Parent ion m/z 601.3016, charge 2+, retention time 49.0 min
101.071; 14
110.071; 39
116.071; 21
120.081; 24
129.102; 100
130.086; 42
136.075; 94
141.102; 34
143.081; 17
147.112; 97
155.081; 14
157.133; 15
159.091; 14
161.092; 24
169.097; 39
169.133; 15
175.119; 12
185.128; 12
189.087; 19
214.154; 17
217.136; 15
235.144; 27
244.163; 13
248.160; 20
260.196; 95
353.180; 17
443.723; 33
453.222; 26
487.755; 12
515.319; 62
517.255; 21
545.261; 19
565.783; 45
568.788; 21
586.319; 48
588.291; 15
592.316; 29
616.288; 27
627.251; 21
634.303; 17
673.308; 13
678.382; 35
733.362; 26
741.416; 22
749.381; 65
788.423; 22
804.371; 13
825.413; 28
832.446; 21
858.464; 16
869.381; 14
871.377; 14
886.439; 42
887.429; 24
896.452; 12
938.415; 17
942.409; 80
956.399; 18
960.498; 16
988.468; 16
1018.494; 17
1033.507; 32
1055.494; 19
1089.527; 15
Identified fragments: 147.112 (y1); 260.196 (y2); 586.319 (y6); 749.381 (y7); 886.439 (y8); 443.723 (y8^2); 1033.507 (y9); 517.255 (y9^2); 565.783 (y10^2); 169.097 (b2); 453.222 (b4); 616.288 (b5); 673.308 (b6); 942.409 (b9); 1055.494 (b10); 129.102 (y1-H2O); 130.086 (y1-NH3); 141.102 (a2); 588.291 (a5); 155.081 (int GP); 110.071 (imm. H); 120.081 (imm. F); 136.075 (imm. Y)
Best hit: APFHYGPGDIK
Conf.: very strong
PTMs: none
Calculated monoisotopic mass: 1200.5928 Da
Precursor mass error: -3.4 ppm
Cleavages seen: 8 of 10
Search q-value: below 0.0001
Residues the ladder does not order: P7-D9
Looks chimeric with: STTDKAEATAM(+15.99)YPGITK, charge 3, m/z 600.96; its peaks: 189.087 (b2); 248.160 (y2); 515.319 (y5); 678.382 (y6); 804.371 (b8); 825.413 (y7); 896.452 (y8)

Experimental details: The peptides result from digestion with trypsin. Setup: Orbitrap Exploris 480, HCD.